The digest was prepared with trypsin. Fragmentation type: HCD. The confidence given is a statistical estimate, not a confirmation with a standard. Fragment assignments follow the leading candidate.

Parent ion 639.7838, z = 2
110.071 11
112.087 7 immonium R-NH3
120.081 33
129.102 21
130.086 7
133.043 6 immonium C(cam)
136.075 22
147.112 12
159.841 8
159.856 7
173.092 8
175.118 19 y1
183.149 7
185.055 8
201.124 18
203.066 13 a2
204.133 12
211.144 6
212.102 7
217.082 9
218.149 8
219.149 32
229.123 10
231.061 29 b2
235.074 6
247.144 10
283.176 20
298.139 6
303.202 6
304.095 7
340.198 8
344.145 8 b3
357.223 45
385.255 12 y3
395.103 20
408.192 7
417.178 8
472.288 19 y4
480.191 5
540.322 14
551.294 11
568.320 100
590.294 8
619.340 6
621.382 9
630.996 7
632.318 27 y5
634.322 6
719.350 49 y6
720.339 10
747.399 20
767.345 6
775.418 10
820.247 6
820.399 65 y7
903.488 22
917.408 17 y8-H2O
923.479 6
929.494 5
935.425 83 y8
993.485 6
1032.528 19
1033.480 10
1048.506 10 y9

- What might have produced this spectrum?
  {"DDLDTSC(+57.02)SPIR": "99%"}

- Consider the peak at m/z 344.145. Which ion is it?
  The signal at m/z 344.145 corresponds to b3, namely the first 3 residues (DDL), charge 1+.

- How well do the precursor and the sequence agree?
  Calculation gives m/z 639.7852, hence an error of -2.1 ppm.